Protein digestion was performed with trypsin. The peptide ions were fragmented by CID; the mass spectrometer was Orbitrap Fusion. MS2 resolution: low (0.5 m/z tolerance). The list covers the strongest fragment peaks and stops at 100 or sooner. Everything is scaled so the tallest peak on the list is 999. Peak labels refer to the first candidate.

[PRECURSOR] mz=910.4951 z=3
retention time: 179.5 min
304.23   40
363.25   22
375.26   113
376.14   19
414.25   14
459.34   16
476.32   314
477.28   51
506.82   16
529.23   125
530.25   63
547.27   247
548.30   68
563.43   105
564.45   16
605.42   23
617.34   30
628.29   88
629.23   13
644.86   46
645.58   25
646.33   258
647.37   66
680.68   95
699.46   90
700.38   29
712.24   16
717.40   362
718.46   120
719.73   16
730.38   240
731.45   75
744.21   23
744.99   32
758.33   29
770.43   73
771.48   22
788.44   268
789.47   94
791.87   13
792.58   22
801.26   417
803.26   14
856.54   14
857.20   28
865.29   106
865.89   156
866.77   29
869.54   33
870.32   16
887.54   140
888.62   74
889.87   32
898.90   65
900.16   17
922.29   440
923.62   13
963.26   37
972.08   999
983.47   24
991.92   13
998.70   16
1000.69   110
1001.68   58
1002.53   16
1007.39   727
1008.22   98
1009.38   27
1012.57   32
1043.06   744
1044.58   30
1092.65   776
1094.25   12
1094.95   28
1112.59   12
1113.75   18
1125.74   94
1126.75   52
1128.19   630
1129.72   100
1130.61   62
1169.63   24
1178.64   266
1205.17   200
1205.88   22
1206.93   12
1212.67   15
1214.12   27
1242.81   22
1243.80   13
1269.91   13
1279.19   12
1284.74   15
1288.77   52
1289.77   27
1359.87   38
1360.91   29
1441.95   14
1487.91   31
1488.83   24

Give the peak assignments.
304.23 y2 | 375.26 y3 | 376.14 y3 isotope | 476.32 y4 | 477.28 y4 isotope | 529.23 y5-H2O | 547.27 y5 | 548.30 y5 isotope | 563.43 b9^2+ | 617.34 b4 | 628.29 y6-H2O | 629.23 y6-H2O isotope | 646.33 y6 | 647.37 y6 isotope | 680.68 b11^2+ | 699.46 y7-H2O | 717.40 y7 | 718.46 y7 isotope | 730.38 b5 | 731.45 b5 isotope | 770.43 y8-H2O | 788.44 y8 | 789.47 y8 isotope | 801.26 b13^2+ | 865.89 b14^2+ | 869.54 y9-H2O | 887.54 y9 | 888.62 y9 isotope | 922.29 b15^2+ | 1000.69 y10 or y19^2+ | 1007.39 b17^2+ | 1012.57 b8 | 1043.06 b18^2+ | 1125.74 b9 | 1126.75 b9 isotope | 1129.72 y11 | 1130.61 y11 isotope | 1242.81 y12 | 1243.80 y12 isotope | 1288.77 b10 | 1289.77 b10 isotope | 1359.87 b11 | 1360.91 b11 isotope | 1487.91 b12 | 1488.83 b12 isotope

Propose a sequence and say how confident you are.
[+229.1629]-NDGTLPANIYAQLELVAAVATAER
How sure: 99%

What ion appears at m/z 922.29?
Ion b15^2+ is the peak at m/z 922.29: the first 15 residues (NDGTLPANIYAQLEL), charge 2+.

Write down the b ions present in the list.
b4, b5, b8, b9, b10, b11, b12, b13, b14, b15, b17 and b18.

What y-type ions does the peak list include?
y2, y3, y4, y5, y6, y7, y8, y9, y11 and y12.

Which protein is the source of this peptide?
E3 ubiquitin-protein ligase HERC2 (PAPYR_6903, A0ABQ8UH86), residues 3276 to 3299.